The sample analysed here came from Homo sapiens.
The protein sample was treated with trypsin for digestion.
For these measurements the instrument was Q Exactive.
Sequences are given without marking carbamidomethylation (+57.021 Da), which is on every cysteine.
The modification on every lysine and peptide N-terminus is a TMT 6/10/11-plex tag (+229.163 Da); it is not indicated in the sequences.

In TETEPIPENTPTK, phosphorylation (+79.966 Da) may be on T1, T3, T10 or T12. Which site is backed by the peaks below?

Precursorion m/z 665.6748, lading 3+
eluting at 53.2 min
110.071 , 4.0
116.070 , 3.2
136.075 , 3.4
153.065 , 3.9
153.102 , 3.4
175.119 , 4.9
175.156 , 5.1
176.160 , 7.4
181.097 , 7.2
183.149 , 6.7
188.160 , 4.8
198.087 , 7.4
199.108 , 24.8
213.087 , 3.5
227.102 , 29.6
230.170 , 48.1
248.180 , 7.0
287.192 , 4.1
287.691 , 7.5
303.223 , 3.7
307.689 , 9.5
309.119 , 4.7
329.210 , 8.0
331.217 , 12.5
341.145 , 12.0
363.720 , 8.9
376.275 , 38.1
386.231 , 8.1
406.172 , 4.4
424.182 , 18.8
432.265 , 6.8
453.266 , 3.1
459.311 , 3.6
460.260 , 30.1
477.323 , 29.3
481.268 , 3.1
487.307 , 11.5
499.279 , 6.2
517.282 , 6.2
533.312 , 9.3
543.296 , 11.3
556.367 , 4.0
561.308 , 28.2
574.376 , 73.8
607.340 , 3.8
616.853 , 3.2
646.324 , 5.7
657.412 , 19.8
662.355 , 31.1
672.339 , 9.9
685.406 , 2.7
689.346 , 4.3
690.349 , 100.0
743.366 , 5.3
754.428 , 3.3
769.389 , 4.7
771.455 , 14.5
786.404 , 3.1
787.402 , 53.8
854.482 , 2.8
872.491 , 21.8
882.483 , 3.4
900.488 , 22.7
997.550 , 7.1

The modified residue is T10: TETEPIPENT(ph)PTK. With the modification on T10 there is a fit to y3++ at 287.691, y2+ at 477.323 and y3+ at 574.376; with it on T12 there is not. T10 accounts for b3+ at 561.308, b4+ at 690.349 and b5+ at 787.402, which T3 cannot do. Placement on T10 fits b2+ at 460.260, b4+ at 690.349 and b5+ at 787.402; placement on T1 does not.

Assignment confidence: 0.99
Annotated peaks: y1+ +K = 376.28, y2+ +T = 477.32, y3+ +P = 574.38, y3++ = 287.69, b1+ +T = 331.22, b2+ +E = 460.26, b3+ +T = 561.31, b4+ +E = 690.35, b5+ +P = 787.40, b6+ +I = 900.49, y2-H2O+ = 459.31, y3-H2O+ = 556.37, y4-H3PO4+ = 657.41, y4-H3PO4++ = 329.21, y5-H3PO4+ = 771.46, y5-H3PO4++ = 386.23, y7-H3PO4++ = 499.28, b3-H2O+ = 543.30, b4-H2O+ = 672.34, b5-H2O+ = 769.39, b6-H2O+ = 882.48, a1+ = 303.22, a2+ = 432.27, a3+ = 533.31, a4+ = 662.36, a6+ = 872.49, int(PT-H2O) = 181.10, int(PT) = 199.11, int(EP) = 227.10, int(PEN) = 341.15, cleaved tag = 230.17